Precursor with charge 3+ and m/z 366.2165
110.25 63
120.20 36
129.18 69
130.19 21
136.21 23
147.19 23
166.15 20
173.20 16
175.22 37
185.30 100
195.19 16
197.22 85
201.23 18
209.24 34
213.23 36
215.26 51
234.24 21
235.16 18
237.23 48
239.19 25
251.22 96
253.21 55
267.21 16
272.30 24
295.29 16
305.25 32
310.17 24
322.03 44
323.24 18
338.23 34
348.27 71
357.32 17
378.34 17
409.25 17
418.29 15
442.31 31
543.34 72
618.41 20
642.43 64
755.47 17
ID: EIVLVTHASK - confident
PTMs: none
Formula: C49H85N13O15
Monoisotopic mass: 1095.6288 Da
Explained intensity: 33%
Cleavages seen: 7 of 9
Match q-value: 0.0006
Observed mass: 1095.628 Da
Order not fixed by the main ion series: E1-V3
Identified fragments: y1 at 147.19; y2 at 234.24; y3 at 305.25; y4 at 442.31; y5 at 543.34; y5(2+) at 272.30; y6 at 642.43; y6(2+) at 322.03; y7 at 755.47; y7(2+) at 378.34; y1-H2O at 129.18; H immonium at 110.25

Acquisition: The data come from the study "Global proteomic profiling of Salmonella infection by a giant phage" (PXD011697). Source species: Salmonella phage SPN3US. Sample details: material: cells; medium: M9CA medium with glucose. Enzyme used for proteolysis: trypsin. Run on Orbitrap Fusion Lumos. Fragment m/z values are accurate only to about 0.5.